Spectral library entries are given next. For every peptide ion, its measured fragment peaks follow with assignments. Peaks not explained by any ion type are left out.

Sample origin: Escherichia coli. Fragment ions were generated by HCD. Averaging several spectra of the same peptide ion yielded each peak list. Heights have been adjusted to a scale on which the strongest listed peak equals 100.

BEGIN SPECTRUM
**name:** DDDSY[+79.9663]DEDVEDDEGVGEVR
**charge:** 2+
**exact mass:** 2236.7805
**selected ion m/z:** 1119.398
| m/z (Th) | Rel. Int. [%] | assignment |
| :--- | :--- | :--- |
| 175.119 | 18 | y1 |
| 203.066 | 8 | a2 |
| 216.042 | 13 | Y(ph) immonium |
| 231.061 | 14 | b2 |
| 274.187 | 33 | y2 |
| 303.074 | 3 | internal-SY[+79.9663]-28 |
| 313.058 | 14 | internal-SY[+79.9663]-18 |
| 328.077 | 4 | b3-18 |
| 331.069 | 11 | internal-SY[+79.9663] |
| 346.088 | 21 | b3 |
| 359.064 | 5 | internal-Y[+79.9663]D |
| 403.230 | 6 | y3 |
| 415.109 | 16 | b4-18 |
| 433.120 | 14 | b4 |
| 460.251 | 63 | y4 |
| 559.320 | 10 | y5 |
| 575.138 | 4 | internal-SY[+79.9663]DE |
| 603.133 | 6 | internal-Y[+79.9663]DED |
| 616.341 | 44 | y6 |
| 658.139 | 24 | b5-18 |
| 676.149 | 9 | b5 |
| 727.373 | 6 | y7-18 |
| 745.383 | 33 | y7 |
| 773.166 | 9 | b6-18 |
| 791.176 | 11 | b6 |
| 860.410 | 34 | y8 |
| 902.208 | 10 | b7-18 |
| 920.219 | 9 | b7 |
| 957.427 | 2 | y9-18 |
| 975.437 | 51 | y9 |
| 1017.235 | 9 | b8-18 |
| 1035.246 | 13 | b8 |
| 1086.470 | 15 | y10-18 |
| 1104.480 | 100 | y10 |
| 1116.304 | 4 | b9-18 |
| 1134.314 | 4 | b9 |
| 1203.549 | 40 | y11 |
| 1300.565 | 4 | y12-18 |
| 1318.576 | 46 | y12 |
| 1429.608 | 7 | y13-18 |
| 1447.618 | 18 | y13 |
| 1544.634 | 4 | y14-18 |
| 1562.646 | 34 | y14 |
| 1805.676 | 7 | y15 |
END SPECTRUM
Confidence: very strong

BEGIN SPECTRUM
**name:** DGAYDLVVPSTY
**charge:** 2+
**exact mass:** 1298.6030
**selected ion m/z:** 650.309
| m/z (Th) | Rel. Int. [%] | assignment |
| :--- | :--- | :--- |
| 136.076 | 100 | Y immonium |
| 145.061 | 10 | a2 |
| 157.097 | 16 | internal-PS-28 |
| 167.081 | 24 | internal-PS-18 |
| 169.133 | 10 | internal-VP-28 |
| 173.056 | 51 | b2 |
| 182.081 | 76 | y1 |
| 185.092 | 30 | internal-PS |
| 185.165 | 7 | internal-LV-28 |
| 189.087 | 20 | internal-ST |
| 197.128 | 11 | internal-VP |
| 201.123 | 17 | internal-DL-28 |
| 213.159 | 9 | internal-LV |
| 216.098 | 7 | a3 |
| 229.118 | 28 | internal-DL |
| 244.093 | 55 | b3 |
| 265.118 | 62 | y2-18 |
| 268.129 | 46 | internal-PST-18 |
| 279.097 | 13 | internal-YD |
| 283.128 | 65 | y2 |
| 286.139 | 23 | internal-PST |
| 328.186 | 20 | internal-DLV |
| 350.134 | 7 | internal-AYD |
| 370.160 | 11 | y3 |
| 385.208 | 6 | internal-VPST |
| 392.181 | 12 | internal-YDL |
| 407.156 | 17 | b4 |
| 449.203 | 13 | y4-18 |
| 467.213 | 89 | y4 |
| 491.250 | 7 | internal-YDLV |
| 504.172 | 17 | b5-18 |
| 522.183 | 20 | b5 |
| 566.282 | 24 | y5 |
| 617.255 | 8 | b6-18 |
| 635.267 | 28 | b6 |
| 716.324 | 6 | b7-18 |
| 734.334 | 19 | b7 |
END SPECTRUM
Confidence: very strong

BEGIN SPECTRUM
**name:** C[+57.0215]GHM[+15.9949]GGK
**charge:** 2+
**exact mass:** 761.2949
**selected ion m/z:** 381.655
| m/z (Th) | Rel. Int. [%] | assignment |
| :--- | :--- | :--- |
| 110.071 | 38 | H immonium |
| 129.102 | 69 | y1-18 |
| 130.086 | 59 | y1-17 |
| 133.043 | 23 | a1 |
| 147.113 | 100 | y1 |
| 204.135 | 12 | y2 |
| 261.156 | 22 | y3 |
| 344.193 | 28 | y4-64 |
| 349.656 | 10 | prec-64^2 |
| 355.119 | 17 | b3 |
| 408.192 | 11 | y4 |
| 481.253 | 11 | y5-64 |
| 538.275 | 13 | y6-64 |
END SPECTRUM
Confidence: very strong

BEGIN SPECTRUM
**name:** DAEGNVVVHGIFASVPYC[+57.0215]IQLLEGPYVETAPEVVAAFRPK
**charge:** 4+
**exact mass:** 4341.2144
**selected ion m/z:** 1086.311
| m/z (Th) | Rel. Int. [%] | assignment |
| :--- | :--- | :--- |
| 402.181 | 14 | internal-C[+57.0215]IQ |
| 421.154 | 42 | internal-PYC[+57.0215] |
| 534.239 | 17 | internal-PYC[+57.0215]I |
| 547.336 | 9 | y4 |
| 586.244 | 10 | b6 |
| 618.373 | 11 | y5 |
| 662.296 | 36 | internal-PYC[+57.0215]IQ |
| 689.408 | 23 | y6 |
| 775.380 | 28 | internal-PYC[+57.0215]IQL |
| 788.483 | 15 | y7 |
| 915.992 | 34 | y17^2 |
| 921.443 | 11 | b9 |
| 978.462 | 13 | b10 |
| 980.512 | 23 | y18^2 |
| 1037.053 | 22 | y19^2 |
| 1037.559 | 31 | y19^2+i |
| 1091.547 | 36 | b11 |
| 1093.585 | 21 | y20^2 |
| 1113.644 | 100 | y10 |
| 1184.674 | 25 | y11 |
| 1238.620 | 14 | b12 |
| 1285.723 | 26 | y12 |
| 1309.654 | 18 | b13 |
| 1378.685 | 27 | b14-18 |
| 1414.767 | 34 | y13 |
| 1477.739 | 48 | b15-18 |
| 1495.754 | 48 | b15 |
| 1830.970 | 16 | y17 |
END SPECTRUM
Confidence: very strong